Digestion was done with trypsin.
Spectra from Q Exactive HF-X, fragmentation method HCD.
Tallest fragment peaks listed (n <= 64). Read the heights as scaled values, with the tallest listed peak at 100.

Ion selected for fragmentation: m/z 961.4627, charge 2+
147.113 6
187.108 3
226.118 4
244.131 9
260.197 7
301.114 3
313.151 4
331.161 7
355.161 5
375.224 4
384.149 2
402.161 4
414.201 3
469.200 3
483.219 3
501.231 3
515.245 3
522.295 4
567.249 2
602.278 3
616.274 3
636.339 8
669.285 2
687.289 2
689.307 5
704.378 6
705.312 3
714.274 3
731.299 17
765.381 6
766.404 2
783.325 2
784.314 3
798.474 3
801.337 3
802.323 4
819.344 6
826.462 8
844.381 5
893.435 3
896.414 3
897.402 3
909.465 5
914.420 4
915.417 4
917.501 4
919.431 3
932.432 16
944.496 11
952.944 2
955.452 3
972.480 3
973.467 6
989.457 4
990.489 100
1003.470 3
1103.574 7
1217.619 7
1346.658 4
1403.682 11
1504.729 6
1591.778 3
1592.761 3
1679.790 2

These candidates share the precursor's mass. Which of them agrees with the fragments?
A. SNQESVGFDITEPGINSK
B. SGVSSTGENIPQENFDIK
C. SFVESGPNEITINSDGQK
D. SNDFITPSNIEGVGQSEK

Answer: B
For the b and y ions, the match counts are 2 for A, 19 for B, 1 for C and 1 for D.

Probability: 99%
Fragment assignments:
147.113,y1
187.108,internal-VS
226.118,b3-18
244.131,b3
260.197,y2
301.114,internal-GEN
313.151,b4-18
331.161,b4
355.161,internal-PQE
375.224,y3
402.161,internal-TGEN
414.201,internal-GENI
501.231,b6-18
522.295,y4
616.274,internal-PQENF
636.339,y5
687.289,b8-18
705.312,b8
731.299,internal-PQENFD
765.381,y6
801.337,b9-18
802.323,b9-17
819.344,b9
893.435,y7
914.420,b10-18
915.417,b10-17
932.432,b10
952.944,prec-17(2+)
972.480,y8-18
973.467,y8-17
990.489,y8
1103.574,y9
1217.619,y10
1346.658,y11
1403.682,y12
1504.729,y13
1591.778,y14